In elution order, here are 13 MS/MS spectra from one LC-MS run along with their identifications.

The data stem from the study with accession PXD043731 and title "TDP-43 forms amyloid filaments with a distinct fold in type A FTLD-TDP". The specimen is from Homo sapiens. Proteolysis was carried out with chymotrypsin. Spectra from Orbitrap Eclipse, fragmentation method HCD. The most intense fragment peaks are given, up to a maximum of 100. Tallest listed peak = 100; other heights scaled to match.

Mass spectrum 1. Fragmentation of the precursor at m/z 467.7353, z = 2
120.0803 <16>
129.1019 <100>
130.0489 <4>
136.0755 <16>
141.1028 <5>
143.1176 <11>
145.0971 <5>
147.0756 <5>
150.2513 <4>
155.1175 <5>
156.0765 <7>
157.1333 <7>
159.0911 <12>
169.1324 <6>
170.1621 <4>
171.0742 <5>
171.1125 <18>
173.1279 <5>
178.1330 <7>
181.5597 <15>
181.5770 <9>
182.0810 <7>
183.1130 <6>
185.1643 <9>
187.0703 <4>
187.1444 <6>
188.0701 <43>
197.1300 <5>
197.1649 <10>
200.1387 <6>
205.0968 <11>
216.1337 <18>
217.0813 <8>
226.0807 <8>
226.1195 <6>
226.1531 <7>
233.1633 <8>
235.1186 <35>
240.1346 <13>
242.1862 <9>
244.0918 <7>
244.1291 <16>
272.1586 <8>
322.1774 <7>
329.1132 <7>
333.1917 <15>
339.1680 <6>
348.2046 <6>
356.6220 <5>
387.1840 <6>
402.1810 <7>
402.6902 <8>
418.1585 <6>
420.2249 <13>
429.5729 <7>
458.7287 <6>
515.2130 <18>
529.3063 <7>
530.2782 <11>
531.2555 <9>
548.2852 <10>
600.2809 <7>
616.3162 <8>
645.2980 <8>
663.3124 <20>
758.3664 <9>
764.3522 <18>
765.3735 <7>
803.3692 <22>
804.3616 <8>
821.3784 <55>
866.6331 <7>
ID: LGTDQSKW [almost certain, 99%]
Precursor error: +0.5 ppm | Neutral mass: 933.456 Da
Ions assigned: 205.0968 = y1, 333.1917 = y2, 420.2249 = y3, 548.2852 = y4, 663.3124 = y5, 764.3522 = y6, 821.3784 = y7, 171.1125 = b2, 272.1586 = b3, 387.1840 = b4, 530.2782 = y4-H2O, 531.2555 = y4-NH3, 645.2980 = y5-H2O, 803.3692 = y7-H2O, 804.3616 = y7-NH3, 402.1810 = y7-H2O++, 143.1176 = a2, 458.7287 = p-H2O++, 159.0911 = Imm-W

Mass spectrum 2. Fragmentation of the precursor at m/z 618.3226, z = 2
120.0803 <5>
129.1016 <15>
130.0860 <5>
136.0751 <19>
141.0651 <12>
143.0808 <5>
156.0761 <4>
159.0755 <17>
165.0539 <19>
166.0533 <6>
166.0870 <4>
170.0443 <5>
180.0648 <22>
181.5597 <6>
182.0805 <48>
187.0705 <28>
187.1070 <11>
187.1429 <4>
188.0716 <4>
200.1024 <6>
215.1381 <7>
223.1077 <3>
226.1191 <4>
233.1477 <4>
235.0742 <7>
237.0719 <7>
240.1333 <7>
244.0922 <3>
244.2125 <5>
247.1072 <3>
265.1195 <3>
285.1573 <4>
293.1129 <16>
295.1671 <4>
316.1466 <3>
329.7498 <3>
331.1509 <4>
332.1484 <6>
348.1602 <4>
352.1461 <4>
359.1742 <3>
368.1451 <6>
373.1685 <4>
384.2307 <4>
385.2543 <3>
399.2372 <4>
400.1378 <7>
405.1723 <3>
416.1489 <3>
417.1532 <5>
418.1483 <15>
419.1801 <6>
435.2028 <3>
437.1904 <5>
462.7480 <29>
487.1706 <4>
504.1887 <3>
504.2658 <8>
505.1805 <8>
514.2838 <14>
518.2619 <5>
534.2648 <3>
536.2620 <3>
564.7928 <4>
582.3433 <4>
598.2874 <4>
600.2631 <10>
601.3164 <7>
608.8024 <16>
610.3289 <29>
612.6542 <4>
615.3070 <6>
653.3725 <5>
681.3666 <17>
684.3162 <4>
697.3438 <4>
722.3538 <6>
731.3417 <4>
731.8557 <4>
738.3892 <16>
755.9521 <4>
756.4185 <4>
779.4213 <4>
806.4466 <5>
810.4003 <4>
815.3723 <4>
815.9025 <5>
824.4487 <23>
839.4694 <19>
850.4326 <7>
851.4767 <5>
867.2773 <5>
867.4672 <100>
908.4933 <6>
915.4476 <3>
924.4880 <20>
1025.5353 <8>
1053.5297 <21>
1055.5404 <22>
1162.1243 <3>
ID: AAGAGVAHSPPSTL [highly likely, 90%]
Precursor error: +0.0 ppm | Neutral mass: 1234.631 Da
Ions assigned: 233.1477 = y2, 514.2838 = y5, 601.3164 = y6, 143.0808 = b2, 200.1024 = b3, 722.3538 = b9, 215.1381 = y2-H2O

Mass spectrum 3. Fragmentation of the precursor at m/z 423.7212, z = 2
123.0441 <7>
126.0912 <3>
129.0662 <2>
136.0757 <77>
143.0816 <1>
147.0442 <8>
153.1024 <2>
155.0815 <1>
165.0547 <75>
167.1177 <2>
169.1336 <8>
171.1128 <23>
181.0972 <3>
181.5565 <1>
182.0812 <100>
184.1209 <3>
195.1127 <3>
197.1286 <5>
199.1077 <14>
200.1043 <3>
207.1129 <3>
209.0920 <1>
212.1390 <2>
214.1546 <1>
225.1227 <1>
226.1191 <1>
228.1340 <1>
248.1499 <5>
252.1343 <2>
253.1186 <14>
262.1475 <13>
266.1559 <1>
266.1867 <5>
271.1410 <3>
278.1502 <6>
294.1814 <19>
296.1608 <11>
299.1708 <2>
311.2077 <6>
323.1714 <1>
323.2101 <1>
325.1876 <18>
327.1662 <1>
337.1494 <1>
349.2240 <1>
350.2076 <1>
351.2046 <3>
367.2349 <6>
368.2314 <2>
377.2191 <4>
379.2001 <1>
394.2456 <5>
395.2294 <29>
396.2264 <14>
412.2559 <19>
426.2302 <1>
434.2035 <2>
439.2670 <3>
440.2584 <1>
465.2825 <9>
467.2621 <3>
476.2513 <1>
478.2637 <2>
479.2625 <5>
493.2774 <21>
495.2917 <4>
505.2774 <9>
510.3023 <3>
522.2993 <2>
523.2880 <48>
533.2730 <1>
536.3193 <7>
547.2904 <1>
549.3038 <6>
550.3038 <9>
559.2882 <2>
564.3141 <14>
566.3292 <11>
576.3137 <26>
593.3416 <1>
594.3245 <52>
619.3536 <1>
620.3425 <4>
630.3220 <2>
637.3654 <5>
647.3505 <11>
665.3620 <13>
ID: TPPVQAAY [almost certain, 98%]
Precursor error: -0.6 ppm | Neutral mass: 845.428 Da
Ions assigned: 182.0812 = y1, 253.1186 = y2, 199.1077 = b2, 296.1608 = b3, 395.2294 = b4, 523.2880 = b5, 594.3245 = b6, 665.3620 = b7, 434.2035 = y4-H2O, 181.0972 = b2-H2O, 278.1502 = b3-H2O, 377.2191 = b4-H2O, 505.2774 = b5-H2O, 576.3137 = b6-H2O, 647.3505 = b7-H2O, 171.1128 = a2, 367.2349 = a4, 495.2917 = a5, 566.3292 = a6, 637.3654 = a7, 143.0816 = internal AA, 167.1177 = internal PP-CO, 169.1336 = internal PV-CO, 195.1127 = internal PP, 197.1286 = internal PV, 200.1043 = internal QA, 228.1340 = internal VQ, 271.1410 = internal QAA, 294.1814 = internal PPV, 299.1708 = internal VQA, 325.1876 = internal PVQ, 396.2264 = internal PVQA, 467.2621 = internal PVQAA, 493.2774 = internal PPVQA, 564.3141 = internal PPVQAA, 136.0757 = Imm-Y

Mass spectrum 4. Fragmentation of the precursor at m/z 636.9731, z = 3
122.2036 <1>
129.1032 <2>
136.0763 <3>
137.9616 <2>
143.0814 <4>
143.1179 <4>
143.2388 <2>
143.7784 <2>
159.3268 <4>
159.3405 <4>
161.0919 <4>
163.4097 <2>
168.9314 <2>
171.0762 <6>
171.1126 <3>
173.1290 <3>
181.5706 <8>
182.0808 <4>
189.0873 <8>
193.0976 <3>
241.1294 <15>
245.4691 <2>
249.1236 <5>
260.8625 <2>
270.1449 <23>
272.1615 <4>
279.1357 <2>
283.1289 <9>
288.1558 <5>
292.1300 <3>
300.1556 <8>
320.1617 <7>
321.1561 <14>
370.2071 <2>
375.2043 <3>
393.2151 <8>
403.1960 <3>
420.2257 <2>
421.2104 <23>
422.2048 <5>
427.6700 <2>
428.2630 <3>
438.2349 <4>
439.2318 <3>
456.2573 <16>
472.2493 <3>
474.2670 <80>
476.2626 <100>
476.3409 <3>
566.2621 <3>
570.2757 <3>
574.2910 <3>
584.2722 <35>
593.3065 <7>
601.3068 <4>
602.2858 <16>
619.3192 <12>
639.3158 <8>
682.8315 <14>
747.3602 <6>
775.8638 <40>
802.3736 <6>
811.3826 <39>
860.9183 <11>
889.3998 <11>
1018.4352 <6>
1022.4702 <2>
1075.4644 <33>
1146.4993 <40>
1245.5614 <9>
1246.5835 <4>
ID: STVAGESGSADTVRDPRGF [highly likely, 90%]
Precursor error: +0.1 ppm | Neutral mass: 1907.897 Da
Ions assigned: 476.2626 = y4, 639.3158 = y12++, 682.8315 = y13++, 747.3602 = y14++, 775.8638 = y15++, 811.3826 = y16++, 860.9183 = y17++, 189.0873 = b2, 288.1558 = b3, 602.2858 = y11-NH3++, 802.3736 = y16-H2O++, 171.0762 = b2-H2O, 270.1449 = b3-H2O, 161.0919 = a2, 272.1615 = internal TVA, 472.2493 = internal DTVR

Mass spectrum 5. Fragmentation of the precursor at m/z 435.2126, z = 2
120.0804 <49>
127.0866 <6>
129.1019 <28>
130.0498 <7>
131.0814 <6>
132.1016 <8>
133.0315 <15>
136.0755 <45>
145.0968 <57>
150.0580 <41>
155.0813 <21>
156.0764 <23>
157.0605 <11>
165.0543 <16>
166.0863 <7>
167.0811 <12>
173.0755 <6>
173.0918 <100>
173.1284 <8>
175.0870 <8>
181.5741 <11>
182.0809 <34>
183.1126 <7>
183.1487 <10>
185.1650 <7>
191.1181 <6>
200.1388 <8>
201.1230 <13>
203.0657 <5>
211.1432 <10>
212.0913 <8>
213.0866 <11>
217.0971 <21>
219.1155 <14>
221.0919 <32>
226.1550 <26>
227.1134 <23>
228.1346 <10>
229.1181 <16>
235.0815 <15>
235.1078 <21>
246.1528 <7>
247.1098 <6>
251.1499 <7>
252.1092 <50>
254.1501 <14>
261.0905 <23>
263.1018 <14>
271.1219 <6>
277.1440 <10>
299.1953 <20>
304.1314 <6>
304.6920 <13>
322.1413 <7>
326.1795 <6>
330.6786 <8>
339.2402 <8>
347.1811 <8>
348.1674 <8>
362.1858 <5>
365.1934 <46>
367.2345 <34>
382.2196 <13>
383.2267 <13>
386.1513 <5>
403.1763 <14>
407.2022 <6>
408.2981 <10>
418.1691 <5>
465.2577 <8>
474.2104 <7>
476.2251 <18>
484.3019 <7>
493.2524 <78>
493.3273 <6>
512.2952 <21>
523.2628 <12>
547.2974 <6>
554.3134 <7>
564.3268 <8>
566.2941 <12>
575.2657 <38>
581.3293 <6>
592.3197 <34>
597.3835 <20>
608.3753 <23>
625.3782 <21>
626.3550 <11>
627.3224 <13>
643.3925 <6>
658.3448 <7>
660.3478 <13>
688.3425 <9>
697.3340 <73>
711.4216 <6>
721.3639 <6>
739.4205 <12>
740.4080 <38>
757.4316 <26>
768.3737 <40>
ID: TAMRDLY [almost certain, 98%]
Precursor error: -0.7 ppm | Neutral mass: 868.411 Da
Ions assigned: 182.0809 = y1, 566.2941 = y4, 697.3340 = y5, 768.3737 = y6, 173.0918 = b2, 304.1314 = b3, 575.2657 = b5, 688.3425 = b6, 155.0813 = b2-H2O, 145.0968 = a2, 660.3478 = a6, 403.1763 = internal MRD, 474.2104 = internal AMRD, 136.0755 = Imm-Y

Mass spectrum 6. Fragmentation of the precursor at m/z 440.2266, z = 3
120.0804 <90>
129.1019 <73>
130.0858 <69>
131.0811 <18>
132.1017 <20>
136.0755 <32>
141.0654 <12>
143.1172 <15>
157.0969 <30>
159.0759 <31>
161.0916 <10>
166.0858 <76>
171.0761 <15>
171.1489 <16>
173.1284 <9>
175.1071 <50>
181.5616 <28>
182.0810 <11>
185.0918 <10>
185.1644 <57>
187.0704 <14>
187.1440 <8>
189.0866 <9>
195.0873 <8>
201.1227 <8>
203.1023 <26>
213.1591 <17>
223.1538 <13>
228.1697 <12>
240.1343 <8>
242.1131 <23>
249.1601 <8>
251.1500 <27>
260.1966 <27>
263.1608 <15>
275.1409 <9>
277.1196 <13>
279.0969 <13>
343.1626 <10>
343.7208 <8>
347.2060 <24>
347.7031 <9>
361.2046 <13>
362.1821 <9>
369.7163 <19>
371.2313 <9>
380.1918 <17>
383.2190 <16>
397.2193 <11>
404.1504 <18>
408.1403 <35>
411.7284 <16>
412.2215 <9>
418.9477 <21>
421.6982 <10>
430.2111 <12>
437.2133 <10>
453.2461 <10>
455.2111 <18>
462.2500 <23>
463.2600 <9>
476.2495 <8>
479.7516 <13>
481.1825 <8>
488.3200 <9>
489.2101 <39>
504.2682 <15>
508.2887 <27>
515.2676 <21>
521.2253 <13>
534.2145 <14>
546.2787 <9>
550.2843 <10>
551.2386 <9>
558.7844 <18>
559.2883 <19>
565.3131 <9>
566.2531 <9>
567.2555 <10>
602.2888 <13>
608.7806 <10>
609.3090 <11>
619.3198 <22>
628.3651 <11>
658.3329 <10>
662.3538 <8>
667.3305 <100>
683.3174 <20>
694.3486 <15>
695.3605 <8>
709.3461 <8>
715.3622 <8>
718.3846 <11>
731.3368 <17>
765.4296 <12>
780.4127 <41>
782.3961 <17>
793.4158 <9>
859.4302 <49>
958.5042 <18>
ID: TTSAVKELHGEF [almost certain, 99%]
Precursor error: +1.1 ppm | Neutral mass: 1317.658 Da
Ions assigned: 166.0858 = y1, 489.2101 = y4, 602.2888 = y5, 731.3368 = y6, 859.4302 = y7, 430.2111 = y7++, 958.5042 = y8, 479.7516 = y8++, 515.2676 = y9++, 558.7844 = y10++, 609.3090 = y11++, 203.1023 = b2, 277.1196 = y2-H2O, 421.6982 = y7-NH3++, 550.2843 = y10-NH3++, 185.0918 = b2-H2O, 343.1626 = b4-H2O, 504.2682 = b10-NH3++, 175.1071 = a2, 362.1821 = internal ELH-H2O, 380.1918 = internal ELH, 437.2133 = internal ELHG, 508.2887 = internal KELH, 120.0804 = Imm-F, 559.2883 = y10++ iso1

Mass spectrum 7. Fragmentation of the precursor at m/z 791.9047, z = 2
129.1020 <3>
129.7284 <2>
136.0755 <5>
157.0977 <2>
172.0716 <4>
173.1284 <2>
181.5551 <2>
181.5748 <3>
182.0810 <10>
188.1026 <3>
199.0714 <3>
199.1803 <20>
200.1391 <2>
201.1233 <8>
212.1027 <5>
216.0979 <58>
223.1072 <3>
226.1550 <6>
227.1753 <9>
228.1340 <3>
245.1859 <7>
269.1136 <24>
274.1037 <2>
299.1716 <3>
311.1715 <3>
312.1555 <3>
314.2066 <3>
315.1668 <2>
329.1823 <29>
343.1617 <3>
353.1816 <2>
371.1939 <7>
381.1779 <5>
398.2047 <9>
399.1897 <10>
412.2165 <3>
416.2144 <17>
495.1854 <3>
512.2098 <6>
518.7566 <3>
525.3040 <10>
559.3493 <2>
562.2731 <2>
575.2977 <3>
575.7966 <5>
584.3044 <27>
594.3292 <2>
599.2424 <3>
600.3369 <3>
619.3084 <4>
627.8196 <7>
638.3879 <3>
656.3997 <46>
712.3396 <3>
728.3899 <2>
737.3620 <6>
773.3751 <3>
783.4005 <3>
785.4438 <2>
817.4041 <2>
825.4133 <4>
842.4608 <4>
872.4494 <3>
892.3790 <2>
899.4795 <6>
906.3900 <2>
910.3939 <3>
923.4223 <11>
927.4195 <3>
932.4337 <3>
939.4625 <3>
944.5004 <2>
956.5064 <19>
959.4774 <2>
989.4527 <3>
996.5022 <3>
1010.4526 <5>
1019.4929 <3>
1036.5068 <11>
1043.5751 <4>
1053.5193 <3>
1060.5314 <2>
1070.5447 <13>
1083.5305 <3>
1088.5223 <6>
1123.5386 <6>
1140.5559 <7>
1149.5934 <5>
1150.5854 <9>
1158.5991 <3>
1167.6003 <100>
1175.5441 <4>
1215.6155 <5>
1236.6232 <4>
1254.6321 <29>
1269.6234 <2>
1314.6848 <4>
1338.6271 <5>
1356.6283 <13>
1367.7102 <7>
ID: TNLSPNGGGEPKGELL [almost certain, 99%]
Precursor error: -3.2 ppm | Neutral mass: 1581.795 Da
Ions assigned: 245.1859 = y2, 559.3493 = y5, 656.3997 = y6, 785.4438 = y7, 842.4608 = y8, 899.4795 = y9, 956.5064 = y10, 1070.5447 = y11, 1167.6003 = y12, 584.3044 = y12++, 1254.6321 = y13, 627.8196 = y13++, 1367.7102 = y14, 216.0979 = b2, 329.1823 = b3, 416.2144 = b4, 927.4195 = b10, 1338.6271 = b14, 227.1753 = y2-H2O, 638.3879 = y6-H2O, 1053.5193 = y11-NH3, 1149.5934 = y12-H2O, 575.2977 = y12-H2O++, 575.7966 = y12-NH3++, 1236.6232 = y13-H2O, 619.3084 = y13-NH3++, 199.0714 = b2-NH3, 311.1715 = b3-H2O, 312.1555 = b3-NH3, 398.2047 = b4-H2O, 399.1897 = b4-NH3, 910.3939 = b10-NH3, 188.1026 = a2, 783.4005 = p-NH3++, 172.0716 = internal NG, 173.1284 = internal LS-CO, 200.1391 = internal NL-CO, 201.1233 = internal LS, 212.1027 = internal PN, 226.1550 = internal PK, 228.1340 = internal NL, 315.1668 = internal NLS, 412.2165 = internal NLSP, 512.2098 = internal PNGGGE, 525.3040 = internal PKGEL

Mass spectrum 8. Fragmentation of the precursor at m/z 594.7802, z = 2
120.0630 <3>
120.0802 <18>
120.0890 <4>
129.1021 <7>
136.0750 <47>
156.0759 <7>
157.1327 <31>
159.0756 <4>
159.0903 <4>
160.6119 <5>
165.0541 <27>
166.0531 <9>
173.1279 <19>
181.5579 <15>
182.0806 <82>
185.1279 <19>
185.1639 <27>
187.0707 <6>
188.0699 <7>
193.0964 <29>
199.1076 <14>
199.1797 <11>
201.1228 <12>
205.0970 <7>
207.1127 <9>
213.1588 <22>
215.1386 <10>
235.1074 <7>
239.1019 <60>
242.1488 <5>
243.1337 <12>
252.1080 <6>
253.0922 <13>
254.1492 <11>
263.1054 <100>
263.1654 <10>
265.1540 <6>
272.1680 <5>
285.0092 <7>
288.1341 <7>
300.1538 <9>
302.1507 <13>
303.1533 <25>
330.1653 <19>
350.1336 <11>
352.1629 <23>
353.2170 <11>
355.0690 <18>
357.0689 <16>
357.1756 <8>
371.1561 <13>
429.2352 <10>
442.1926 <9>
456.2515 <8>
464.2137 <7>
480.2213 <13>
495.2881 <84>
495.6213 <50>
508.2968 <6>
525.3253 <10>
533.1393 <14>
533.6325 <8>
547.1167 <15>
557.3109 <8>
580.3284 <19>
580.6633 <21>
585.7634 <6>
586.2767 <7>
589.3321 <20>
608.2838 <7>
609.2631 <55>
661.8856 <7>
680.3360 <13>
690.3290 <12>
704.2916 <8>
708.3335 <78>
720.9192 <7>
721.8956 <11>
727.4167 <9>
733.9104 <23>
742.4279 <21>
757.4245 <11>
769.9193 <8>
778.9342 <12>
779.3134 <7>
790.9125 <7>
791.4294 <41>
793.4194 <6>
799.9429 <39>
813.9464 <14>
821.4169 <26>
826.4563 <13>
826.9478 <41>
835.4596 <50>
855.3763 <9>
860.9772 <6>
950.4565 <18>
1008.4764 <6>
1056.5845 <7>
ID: DHVQEVLEGY [almost certain, 99%]
Precursor error: -0.0 ppm | Neutral mass: 1187.546 Da
Ions assigned: 182.0806 = y1, 239.1019 = y2, 253.0922 = b2, 352.1629 = b3, 480.2213 = b4, 609.2631 = b5, 708.3335 = b6, 821.4169 = b7, 950.4565 = b8, 350.1336 = y3-H2O, 690.3290 = b6-H2O, 680.3360 = a6, 793.4194 = a7, 586.2767 = p-NH3++, 300.1538 = internal LEG, 357.1756 = internal VQE, 136.0750 = Imm-Y

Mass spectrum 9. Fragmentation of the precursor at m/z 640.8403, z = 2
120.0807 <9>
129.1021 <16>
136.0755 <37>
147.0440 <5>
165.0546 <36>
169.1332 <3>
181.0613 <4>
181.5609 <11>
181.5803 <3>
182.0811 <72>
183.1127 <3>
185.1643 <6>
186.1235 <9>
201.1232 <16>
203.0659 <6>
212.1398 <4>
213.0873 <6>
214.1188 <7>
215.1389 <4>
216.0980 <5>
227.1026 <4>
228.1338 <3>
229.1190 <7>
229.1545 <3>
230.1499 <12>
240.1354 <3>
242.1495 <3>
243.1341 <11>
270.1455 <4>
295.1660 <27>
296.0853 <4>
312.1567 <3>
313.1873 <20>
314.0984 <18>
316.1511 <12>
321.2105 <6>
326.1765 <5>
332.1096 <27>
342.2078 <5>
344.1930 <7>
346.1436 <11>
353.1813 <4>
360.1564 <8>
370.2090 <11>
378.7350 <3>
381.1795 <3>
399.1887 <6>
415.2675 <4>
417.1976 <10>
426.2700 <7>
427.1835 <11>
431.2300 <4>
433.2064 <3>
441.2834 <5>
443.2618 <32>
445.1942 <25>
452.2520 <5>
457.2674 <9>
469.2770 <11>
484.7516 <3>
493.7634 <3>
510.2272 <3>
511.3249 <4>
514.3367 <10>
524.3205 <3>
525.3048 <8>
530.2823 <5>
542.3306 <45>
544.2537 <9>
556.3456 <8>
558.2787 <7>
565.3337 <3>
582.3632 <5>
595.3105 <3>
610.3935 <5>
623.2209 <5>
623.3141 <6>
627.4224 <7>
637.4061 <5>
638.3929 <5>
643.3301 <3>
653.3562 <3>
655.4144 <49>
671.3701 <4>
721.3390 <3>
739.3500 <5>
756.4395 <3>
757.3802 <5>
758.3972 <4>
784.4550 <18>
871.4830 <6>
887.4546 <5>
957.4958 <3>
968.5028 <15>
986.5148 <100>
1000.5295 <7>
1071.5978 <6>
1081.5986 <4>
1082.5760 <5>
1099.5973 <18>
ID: TKNVVIESDLY [almost certain, 99%]
Precursor error: +0.1 ppm | Neutral mass: 1279.666 Da
Ions assigned: 182.0811 = y1, 295.1660 = y2, 739.3500 = y6, 230.1499 = b2, 344.1930 = b3, 443.2618 = b4, 542.3306 = b5, 655.4144 = b6, 784.4550 = b7, 871.4830 = b8, 986.5148 = b9, 493.7634 = b9++, 1099.5973 = b10, 721.3390 = y6-H2O, 212.1398 = b2-H2O, 524.3205 = b5-H2O, 525.3048 = b5-NH3, 637.4061 = b6-H2O, 638.3929 = b6-NH3, 968.5028 = b9-H2O, 484.7516 = b9-H2O++, 1081.5986 = b10-H2O, 1082.5760 = b10-NH3, 415.2675 = a4, 514.3367 = a5, 627.4224 = a6, 1071.5978 = a10, 186.1235 = internal NV-CO, 201.1232 = internal DL-CO, 203.0659 = internal SD, 214.1188 = internal NV, 215.1389 = internal IE-CO, 229.1190 = internal DL, 243.1341 = internal IE, 313.1873 = internal NVV, 314.0984 = internal ESD-H2O, 316.1511 = internal SDL, 332.1096 = internal ESD, 426.2700 = internal NVVI, 441.2834 = internal KNVV, 445.1942 = internal IESD, 136.0755 = Imm-Y

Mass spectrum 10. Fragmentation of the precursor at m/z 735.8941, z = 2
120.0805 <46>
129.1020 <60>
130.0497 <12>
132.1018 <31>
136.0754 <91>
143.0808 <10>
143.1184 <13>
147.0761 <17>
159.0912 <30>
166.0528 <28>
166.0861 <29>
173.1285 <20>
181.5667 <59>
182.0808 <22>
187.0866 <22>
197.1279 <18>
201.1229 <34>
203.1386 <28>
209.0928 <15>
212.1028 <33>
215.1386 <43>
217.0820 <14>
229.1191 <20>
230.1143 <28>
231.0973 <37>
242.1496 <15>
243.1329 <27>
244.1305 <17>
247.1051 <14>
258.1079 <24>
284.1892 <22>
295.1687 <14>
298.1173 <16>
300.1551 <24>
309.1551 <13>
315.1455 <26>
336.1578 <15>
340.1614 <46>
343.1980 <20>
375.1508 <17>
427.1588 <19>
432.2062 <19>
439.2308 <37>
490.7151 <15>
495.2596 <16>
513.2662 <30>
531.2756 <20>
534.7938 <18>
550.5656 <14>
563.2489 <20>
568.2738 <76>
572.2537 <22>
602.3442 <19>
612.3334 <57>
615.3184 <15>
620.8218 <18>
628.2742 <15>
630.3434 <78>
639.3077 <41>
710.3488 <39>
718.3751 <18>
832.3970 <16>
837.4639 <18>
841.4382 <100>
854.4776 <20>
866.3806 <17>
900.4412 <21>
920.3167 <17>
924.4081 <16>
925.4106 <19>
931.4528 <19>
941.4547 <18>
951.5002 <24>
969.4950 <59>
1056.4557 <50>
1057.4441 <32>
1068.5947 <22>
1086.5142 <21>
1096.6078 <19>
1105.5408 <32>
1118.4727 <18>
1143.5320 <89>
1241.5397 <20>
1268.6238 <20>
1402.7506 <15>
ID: ESKSVVPGGGAVEAAL [almost certain, 99%]
Precursor error: +0.7 ppm | Neutral mass: 1469.774 Da
Ions assigned: 132.1018 = y1, 203.1386 = y2, 217.0820 = b2, 432.2062 = b4, 531.2756 = b5, 630.3434 = b6, 841.4382 = b9, 969.4950 = b11, 534.7938 = b12++, 513.2662 = b5-H2O, 612.3334 = b6-H2O, 951.5002 = b11-H2O, 602.3442 = a6, 212.1028 = internal PGG, 300.1551 = internal AVE, 340.1614 = internal PGGGA, 439.2308 = internal PGGGAV

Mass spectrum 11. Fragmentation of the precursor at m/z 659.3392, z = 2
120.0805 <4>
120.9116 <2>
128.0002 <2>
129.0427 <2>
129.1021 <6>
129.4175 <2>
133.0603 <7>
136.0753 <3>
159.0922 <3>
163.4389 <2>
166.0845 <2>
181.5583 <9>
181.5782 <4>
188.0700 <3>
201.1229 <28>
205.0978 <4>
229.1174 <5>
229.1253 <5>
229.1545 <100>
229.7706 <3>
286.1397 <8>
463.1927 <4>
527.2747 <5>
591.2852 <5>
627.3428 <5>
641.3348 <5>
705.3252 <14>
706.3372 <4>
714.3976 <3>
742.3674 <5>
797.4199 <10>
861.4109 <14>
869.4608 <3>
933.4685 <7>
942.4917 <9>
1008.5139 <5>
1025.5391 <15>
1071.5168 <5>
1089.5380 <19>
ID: DIGVNKDSLM[+15.9949]PL [almost certain, 99%]
Precursor error: -0.6 ppm | Neutral mass: 1316.664 Da
Ions assigned: 229.1545 = y2, 933.4685 = y8, 229.1174 = b2, 286.1397 = b3, 627.3428 = b6, 742.3674 = b7, 942.4917 = b9, 1089.5380 = b10, 1071.5168 = b10-H2O, 201.1229 = a2

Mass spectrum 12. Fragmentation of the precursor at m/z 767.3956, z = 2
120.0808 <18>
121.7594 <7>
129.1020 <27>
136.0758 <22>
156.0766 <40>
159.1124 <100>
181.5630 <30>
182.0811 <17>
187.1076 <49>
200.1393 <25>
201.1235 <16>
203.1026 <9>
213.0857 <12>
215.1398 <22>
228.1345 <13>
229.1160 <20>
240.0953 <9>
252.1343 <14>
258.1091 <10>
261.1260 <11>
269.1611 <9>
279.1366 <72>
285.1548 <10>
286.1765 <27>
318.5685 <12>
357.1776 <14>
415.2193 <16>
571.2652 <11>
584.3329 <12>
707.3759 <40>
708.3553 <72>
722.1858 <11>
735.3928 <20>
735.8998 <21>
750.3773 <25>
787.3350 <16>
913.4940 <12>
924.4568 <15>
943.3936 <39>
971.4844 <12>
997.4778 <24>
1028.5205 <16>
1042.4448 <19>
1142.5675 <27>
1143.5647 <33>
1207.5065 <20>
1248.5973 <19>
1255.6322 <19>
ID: SVVEQEKLDNLM[+15.9949]L [almost certain, 99%]
Precursor error: +0.7 ppm | Neutral mass: 1532.777 Da
Ions assigned: 279.1366 = y2, 1248.5973 = y10, 187.1076 = b2, 286.1765 = b3, 415.2193 = b4, 913.4940 = b8, 1028.5205 = b9, 1142.5675 = b10, 1255.6322 = b11, 215.1398 = y2-CH4SO, 261.1260 = y2-H2O, 159.1124 = a2, 735.3928 = p-CH4SO++, 357.1776 = internal VEQ, 735.8998 = p-CH4SO++ iso1, 1143.5647 = b10 iso1

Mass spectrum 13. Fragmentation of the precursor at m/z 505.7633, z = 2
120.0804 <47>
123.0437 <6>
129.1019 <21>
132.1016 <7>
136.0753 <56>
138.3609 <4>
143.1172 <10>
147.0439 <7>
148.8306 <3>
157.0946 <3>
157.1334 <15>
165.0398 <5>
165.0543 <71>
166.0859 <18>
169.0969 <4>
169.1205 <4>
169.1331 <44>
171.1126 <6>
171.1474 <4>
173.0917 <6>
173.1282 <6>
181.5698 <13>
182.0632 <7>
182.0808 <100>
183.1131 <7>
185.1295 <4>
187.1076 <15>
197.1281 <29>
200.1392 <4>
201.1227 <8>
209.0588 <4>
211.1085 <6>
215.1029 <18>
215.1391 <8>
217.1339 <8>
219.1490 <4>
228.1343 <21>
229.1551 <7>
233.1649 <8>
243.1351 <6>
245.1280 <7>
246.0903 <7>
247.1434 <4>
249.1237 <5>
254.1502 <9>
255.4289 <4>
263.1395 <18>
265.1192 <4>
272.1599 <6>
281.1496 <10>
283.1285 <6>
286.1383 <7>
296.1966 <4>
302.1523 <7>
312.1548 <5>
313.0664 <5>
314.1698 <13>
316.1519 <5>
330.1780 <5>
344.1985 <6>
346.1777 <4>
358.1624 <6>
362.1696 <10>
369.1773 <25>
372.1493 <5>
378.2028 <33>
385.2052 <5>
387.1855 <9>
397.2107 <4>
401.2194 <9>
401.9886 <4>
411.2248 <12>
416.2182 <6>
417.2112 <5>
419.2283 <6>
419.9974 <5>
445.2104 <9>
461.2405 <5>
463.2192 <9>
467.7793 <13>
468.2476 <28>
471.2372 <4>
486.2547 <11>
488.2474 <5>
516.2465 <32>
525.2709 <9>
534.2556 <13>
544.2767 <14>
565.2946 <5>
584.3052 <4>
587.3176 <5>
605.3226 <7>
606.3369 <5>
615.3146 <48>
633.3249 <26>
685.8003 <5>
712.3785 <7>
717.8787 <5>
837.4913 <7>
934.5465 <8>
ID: VDVATFPVY [almost certain, 99%]
Precursor error: -0.0 ppm | Neutral mass: 1009.512 Da
Ions assigned: 182.0808 = y1, 281.1496 = y2, 378.2028 = y3, 525.2709 = y4, 215.1029 = b2, 314.1698 = b3, 385.2052 = b4, 486.2547 = b5, 633.3249 = b6, 263.1395 = y2-H2O, 468.2476 = b5-H2O, 615.3146 = b6-H2O, 187.1076 = a2, 254.1502 = internal VAT-H2O, 272.1599 = internal VAT, 286.1383 = internal DVA, 344.1985 = internal FPV, 346.1777 = internal TFP, 387.1855 = internal DVAT, 417.2112 = internal ATFP, 419.2283 = internal VATF, 120.0804 = Imm-F, 136.0753 = Imm-Y